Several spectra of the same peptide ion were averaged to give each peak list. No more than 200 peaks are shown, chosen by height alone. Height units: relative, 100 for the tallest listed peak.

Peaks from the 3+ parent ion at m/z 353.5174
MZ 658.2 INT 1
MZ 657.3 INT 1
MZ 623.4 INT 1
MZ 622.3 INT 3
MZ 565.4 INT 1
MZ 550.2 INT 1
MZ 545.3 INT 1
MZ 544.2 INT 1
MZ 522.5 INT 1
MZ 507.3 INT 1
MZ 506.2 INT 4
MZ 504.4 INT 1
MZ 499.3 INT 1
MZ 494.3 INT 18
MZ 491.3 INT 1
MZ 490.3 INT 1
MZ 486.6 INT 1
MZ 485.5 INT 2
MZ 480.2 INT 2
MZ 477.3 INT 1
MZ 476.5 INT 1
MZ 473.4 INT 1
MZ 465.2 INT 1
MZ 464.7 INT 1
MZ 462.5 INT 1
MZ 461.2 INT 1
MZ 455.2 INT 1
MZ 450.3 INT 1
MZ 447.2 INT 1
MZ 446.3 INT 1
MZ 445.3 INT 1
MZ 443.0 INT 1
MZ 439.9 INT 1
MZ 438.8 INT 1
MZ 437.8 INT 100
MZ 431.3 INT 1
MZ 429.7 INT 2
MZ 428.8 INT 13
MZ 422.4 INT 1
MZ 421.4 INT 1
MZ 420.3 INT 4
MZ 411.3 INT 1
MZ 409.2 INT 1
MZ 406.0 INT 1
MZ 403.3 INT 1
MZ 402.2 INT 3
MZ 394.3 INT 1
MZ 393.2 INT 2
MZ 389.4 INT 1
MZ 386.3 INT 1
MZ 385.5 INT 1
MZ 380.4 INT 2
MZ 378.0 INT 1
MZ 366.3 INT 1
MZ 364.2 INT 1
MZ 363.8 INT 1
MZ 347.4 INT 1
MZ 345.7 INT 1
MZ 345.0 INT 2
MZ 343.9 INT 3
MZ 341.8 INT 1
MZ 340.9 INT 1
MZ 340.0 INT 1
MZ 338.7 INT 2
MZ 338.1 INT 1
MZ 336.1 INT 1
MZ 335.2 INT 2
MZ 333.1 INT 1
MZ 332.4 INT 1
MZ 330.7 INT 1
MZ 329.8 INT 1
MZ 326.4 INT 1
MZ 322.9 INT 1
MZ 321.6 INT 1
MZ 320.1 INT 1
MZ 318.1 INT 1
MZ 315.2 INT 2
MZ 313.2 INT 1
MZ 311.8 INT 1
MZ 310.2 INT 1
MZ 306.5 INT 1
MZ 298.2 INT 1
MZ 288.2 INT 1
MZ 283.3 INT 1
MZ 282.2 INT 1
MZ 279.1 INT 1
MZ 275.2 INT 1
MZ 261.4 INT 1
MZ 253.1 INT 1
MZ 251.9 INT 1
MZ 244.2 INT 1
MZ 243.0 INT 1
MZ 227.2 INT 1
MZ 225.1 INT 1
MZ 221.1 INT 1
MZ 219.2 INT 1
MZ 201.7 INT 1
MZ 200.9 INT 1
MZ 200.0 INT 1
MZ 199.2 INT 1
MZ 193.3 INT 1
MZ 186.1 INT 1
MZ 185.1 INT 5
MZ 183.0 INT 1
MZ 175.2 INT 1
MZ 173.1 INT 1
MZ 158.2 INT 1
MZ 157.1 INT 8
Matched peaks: 402.2: y3 +NLR; 622.3: y5 +GY; 380.4: y6++ +H; 437.8: y7++ +D; 185.1: b2 +AL; 428.8: y7-H2O++; 157.1: a2 or y1-H2O; 494.3: b5 or y8++; 403.3: y3 isotope; 623.4: y5 isotope
Peptide matches:
1) ALDHGYNLR (0.99)
Modifications: none
Chemical formula: C46H71N15O14
Share of listed intensity explained: 71%
Bond coverage: 4 of 8

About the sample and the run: The sample was sourced from Schizosaccharomyces pombe. The fragments were produced by CID. Fragment m/z values are accurate only to about 0.5.